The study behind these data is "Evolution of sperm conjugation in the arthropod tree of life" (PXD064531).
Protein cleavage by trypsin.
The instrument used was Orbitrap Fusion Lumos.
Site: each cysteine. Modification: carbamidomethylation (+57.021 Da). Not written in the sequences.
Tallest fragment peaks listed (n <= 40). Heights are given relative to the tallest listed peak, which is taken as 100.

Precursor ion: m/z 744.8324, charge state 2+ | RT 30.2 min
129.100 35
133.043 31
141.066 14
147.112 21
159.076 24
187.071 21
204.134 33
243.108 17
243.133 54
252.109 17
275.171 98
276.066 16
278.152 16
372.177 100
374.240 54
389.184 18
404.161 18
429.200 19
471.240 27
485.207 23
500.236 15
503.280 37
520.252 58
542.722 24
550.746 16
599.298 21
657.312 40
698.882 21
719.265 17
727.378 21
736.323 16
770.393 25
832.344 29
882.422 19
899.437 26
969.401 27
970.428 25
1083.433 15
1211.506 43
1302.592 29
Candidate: GECDKEIHNQMK
Confidence: 99%
Competing matches: n/a
Modifications: only the fixed ones
Matched intensity: 41%
Cleavages seen: 7 of 11
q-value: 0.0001
Peak assignments: 520.25 y4; 1211.51 b10; 657.31 y5; 133.04 immonium C(cam); 832.34 b7; 1302.59 y10; 969.40 b8; 899.44 y7; 770.39 y6; 159.08 a2; 485.21 b8++; 147.11 y1; 187.07 b2; 404.16 int(CDK); 389.18 y3-NH3; 719.27 b6; 736.32 p-NH3++; 278.15 y2